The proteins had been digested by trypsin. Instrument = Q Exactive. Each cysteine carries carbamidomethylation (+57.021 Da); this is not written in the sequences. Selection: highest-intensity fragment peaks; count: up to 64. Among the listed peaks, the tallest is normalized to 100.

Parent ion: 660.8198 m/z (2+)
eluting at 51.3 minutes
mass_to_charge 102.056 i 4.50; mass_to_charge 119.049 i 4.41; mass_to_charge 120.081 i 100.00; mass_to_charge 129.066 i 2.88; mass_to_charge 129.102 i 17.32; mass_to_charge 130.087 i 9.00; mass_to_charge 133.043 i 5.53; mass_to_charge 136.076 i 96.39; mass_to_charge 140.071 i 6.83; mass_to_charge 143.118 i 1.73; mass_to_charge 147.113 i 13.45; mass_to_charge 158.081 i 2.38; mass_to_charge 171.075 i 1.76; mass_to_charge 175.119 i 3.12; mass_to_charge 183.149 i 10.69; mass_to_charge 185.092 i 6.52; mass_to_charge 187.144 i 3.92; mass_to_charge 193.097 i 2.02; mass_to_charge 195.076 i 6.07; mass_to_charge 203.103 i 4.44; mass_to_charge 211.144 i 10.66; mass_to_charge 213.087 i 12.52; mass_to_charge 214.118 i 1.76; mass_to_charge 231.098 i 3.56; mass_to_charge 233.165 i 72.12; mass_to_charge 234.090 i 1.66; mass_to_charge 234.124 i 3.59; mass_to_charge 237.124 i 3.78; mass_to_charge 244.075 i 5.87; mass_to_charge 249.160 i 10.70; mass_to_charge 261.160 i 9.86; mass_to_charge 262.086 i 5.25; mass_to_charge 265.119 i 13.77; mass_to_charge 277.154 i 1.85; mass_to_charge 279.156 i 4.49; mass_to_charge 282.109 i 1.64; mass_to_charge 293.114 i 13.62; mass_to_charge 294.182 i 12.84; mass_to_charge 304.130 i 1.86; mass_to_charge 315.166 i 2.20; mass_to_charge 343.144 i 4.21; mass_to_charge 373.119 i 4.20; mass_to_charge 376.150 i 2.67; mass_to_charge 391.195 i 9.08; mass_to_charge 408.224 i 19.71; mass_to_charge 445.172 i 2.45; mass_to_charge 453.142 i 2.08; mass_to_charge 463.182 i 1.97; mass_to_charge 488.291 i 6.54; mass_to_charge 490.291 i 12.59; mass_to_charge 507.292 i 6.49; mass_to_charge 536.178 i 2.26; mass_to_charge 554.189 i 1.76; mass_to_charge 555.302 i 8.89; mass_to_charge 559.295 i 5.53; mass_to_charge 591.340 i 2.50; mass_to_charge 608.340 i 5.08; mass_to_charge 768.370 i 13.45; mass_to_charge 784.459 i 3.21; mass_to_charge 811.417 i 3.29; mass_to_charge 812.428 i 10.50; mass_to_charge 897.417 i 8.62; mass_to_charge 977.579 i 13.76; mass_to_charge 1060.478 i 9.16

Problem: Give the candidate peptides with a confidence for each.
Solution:
1. FIYECTVNFK (very strong)

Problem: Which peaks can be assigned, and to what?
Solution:
  147.11 y(1)+ +K
  294.18 y(2)+ +F
  408.22 y(3)+ +N
  507.29 y(4)+ +V
  608.34 y(5)+ +T
  768.37 y(6)+ +C
  897.42 y(7)+ +E
  1060.48 y(8)+ +Y
  261.16 b(2)+ +FI
  129.10 y(1)-H2O+
  130.09 y(1)-NH3+
  277.15 y(2)-NH3+
  391.20 y(3)-NH3+
  233.17 a(2)+
  214.12 int. VN
  234.09 int. CT-CO
  244.08 int. CT-H2O
  262.09 int. CT
  265.12 int. YE-CO
  293.11 int. YE
  315.17 int. TVN
  453.14 int. YEC
  554.19 int. YECT
  102.06 imm. E
  120.08 imm. F
  133.04 imm. C(cam)
  136.08 imm. Y

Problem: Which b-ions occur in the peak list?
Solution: b2.

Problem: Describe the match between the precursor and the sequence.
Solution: Expected m/z 660.8183; deviation +2.3 ppm.

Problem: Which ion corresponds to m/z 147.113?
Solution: Ion y(1)+ is the peak at m/z 147.113: the last residue (K), charge 1+.

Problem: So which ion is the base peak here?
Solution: Identity of m/z 120.081: imm. F - the immonium ion of phenylalanine.